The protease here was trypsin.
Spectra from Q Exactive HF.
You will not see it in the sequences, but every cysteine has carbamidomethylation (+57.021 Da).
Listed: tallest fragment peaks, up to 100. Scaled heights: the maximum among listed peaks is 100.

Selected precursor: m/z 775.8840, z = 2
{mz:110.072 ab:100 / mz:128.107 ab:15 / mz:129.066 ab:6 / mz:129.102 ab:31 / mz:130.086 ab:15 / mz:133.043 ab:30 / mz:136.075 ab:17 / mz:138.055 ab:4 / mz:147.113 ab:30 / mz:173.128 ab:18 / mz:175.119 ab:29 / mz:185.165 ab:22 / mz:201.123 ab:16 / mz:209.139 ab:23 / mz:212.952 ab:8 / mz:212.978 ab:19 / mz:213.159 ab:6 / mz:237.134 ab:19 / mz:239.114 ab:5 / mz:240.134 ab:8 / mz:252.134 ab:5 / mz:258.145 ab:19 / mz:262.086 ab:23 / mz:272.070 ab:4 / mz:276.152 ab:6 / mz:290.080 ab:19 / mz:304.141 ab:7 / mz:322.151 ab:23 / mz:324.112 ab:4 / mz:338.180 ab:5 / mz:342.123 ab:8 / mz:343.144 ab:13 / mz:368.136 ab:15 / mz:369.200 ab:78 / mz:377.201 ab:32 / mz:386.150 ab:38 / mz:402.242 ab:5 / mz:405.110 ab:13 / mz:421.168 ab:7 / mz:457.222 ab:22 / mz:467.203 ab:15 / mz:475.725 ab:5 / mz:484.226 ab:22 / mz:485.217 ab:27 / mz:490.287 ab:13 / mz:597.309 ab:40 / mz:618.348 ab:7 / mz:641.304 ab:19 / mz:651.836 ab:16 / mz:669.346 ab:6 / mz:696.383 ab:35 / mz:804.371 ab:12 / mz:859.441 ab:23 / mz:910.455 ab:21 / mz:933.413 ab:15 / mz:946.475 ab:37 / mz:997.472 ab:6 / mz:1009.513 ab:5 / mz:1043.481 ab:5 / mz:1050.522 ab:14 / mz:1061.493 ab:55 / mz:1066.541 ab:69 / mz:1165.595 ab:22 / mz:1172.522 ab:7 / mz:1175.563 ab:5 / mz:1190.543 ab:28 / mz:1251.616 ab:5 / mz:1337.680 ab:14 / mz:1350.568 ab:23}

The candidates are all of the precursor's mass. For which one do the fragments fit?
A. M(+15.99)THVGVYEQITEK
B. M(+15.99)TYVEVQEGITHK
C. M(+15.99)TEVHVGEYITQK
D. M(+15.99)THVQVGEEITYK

Option A.

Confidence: fairly high
Annotation:
110.072,immonium H
129.102,y1-18
130.086,y1-17
136.075,immonium Y
147.113,y1
209.139,int HV-28
237.134,int HV
239.114,int TH
258.145,y2-18
276.152,y2
322.151,b3-64
338.180,int THV
368.136,b3-18
377.201,y3
386.150,b3
421.168,int YEQ
457.222,a4
467.203,b8^2+
485.217,b4
490.287,y4
618.348,y5
641.304,b6
651.836,y11^2+
804.371,b7
910.455,y7
933.413,b8
997.472,b9-64
1009.513,y8
1043.481,b9-18
1061.493,b9
1066.541,y9
1165.595,y10